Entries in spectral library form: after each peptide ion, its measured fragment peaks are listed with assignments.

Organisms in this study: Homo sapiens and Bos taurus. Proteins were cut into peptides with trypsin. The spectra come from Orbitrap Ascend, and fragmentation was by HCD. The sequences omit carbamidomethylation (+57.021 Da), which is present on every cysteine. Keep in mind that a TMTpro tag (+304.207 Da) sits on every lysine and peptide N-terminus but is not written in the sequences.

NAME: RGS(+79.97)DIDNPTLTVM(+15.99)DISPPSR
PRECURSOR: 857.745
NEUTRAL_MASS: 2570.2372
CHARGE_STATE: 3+
120.08 <9>
175.12 <25> "y1"
183.15 <8>
230.17 <15>
294.18 <8> "b3-H3PO4++"
305.21 <25> "intact tag"
323.22 <8>
351.69 <19> "b4-H3PO4++"
388.28 <8>
400.68 <10> "b4++"
443.75 <36>
451.32 <23>
456.25 <23> "y4"
461.30 <7> "b1"
465.75 <19> "b6-H3PO4++"
514.74 <24> "b6++"
523.27 <7>
543.28 <11> "y5"
548.37 <8>
563.25 <11> "b7-NH3++"
571.76 <23> "b7++"
575.78 <15>
581.33 <38>
621.82 <9> "b9-H3PO4++"
656.37 <20> "y6"
661.80 <14> "b9-H2O++"
678.37 <9> "b10-H3PO4++"
698.41 <12>
708.86 <9>
709.35 <10>
719.88 <10>
759.71 <7>
765.39 <9>
768.87 <15> "b11-H2O++"
771.40 <12> "y7"
784.41 <8>
798.75 <8>
803.75 <12>
810.42 <8>
818.75 <9>
819.09 <17>
824.76 <39>
825.09 <100> "precursor-H3PO4+++"
831.09 <15>
831.44 <10>
833.67 <21>
854.43 <16> "y8-CH4SO"
896.52 <32>
918.42 <11> "y8"
943.48 <18>
953.50 <14> "y9-CH4SO"
1054.54 <11> "y10-CH4SO"
1059.51 <8>
1064.60 <34>
1091.53 <8>
1118.55 <16> "y10"
1150.56 <8>
1158.56 <7>
1159.07 <23>
1161.65 <36>
1174.57 <8>
1365.73 <11> "y13-CH4SO"
1429.71 <7> "y13"
1479.77 <8> "y14-CH4SO"
END
Confidence: 99%

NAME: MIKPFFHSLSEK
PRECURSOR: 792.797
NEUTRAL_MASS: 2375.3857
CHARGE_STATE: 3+
173.15 <3>
230.17 <15>
305.21 <8> "intact tag"
323.22 <2>
388.28 <6>
436.25 <7> "b1"
451.31 <12> "y1"
491.32 <10> "b3++"
502.78 <3> "y6++"
549.33 <5> "b2"
550.38 <2>
550.63 <2>
580.36 <5> "y2"
613.37 <4> "b5++"
667.39 <12> "y3"
668.38 <4>
686.91 <9> "b6++"
698.38 <3> "y9++"
741.45 <6>
741.96 <4>
755.44 <16> "b7++"
780.47 <8> "y4"
781.50 <3>
782.44 <3>
786.82 <12>
787.10 <11>
798.48 <3>
798.97 <8> "b8++"
826.52 <8>
846.55 <3>
846.99 <3> "b9-NH3++"
855.52 <8> "b9++"
855.99 <5>
867.52 <16> "y5"
868.51 <6>
963.54 <7> "b11++"
971.07 <5> "y11++"
981.63 <7> "b3"
1004.55 <9> "y6"
1074.10 <9>
1074.62 <8>
1102.11 <7>
1102.64 <9>
1110.62 <14>
1111.13 <100>
1111.65 <91>
1125.61 <4>
1240.61 <3>
1354.76 <5>
1355.70 <3>
1395.78 <11> "y9"
1396.76 <7>
1429.73 <5>
END
Confidence: 99%

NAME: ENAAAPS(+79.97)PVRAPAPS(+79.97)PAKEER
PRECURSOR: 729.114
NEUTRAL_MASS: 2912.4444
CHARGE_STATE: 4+
175.12 <18> "y1"
230.17 <8>
304.16 <11> "y2"
434.25 <4> "b1"
470.74 <4>
479.74 <4>
517.30 <45> "y6++"
519.73 <4>
525.84 <5>
548.30 <5> "b2"
561.27 <7>
597.67 <8>
598.01 <11>
600.33 <5> "y8-H3PO4++"
619.33 <7> "b3"
630.33 <5> "y14+++"
653.03 <4>
663.71 <5>
664.05 <40>
670.05 <19>
675.87 <5> "b11-H3PO4++"
676.12 <4>
680.12 <71>
680.37 <100>
680.63 <76>
684.38 <4> "y10-H3PO4++"
684.63 <10>
684.88 <20>
685.13 <10>
686.03 <4>
690.37 <10> "b4"
696.71 <30>
700.36 <4>
704.61 <50> "precursor-H3PO4++++"
704.87 <72> "precursor-H3PO4++++ isotope"
705.11 <54> "precursor-H3PO4++++ 2nd isotope"
705.36 <5>
709.11 <9>
709.37 <8>
715.44 <6>
724.59 <5>
724.85 <5>
760.42 <5>
761.41 <17> "b5"
805.44 <5>
842.95 <19>
848.79 <5>
854.46 <10>
854.79 <30>
860.80 <5>
878.47 <7>
887.10 <4>
887.44 <16>
891.94 <6> "b15-H3PO4++"
892.44 <8> "b15-H3PO4++ isotope"
918.01 <10>
920.09 <5>
927.48 <7> "b7-H3PO4"
929.46 <6>
942.45 <6>
979.04 <4>
979.54 <5>
1050.68 <6>
1204.13 <7>
END
Confidence: 99%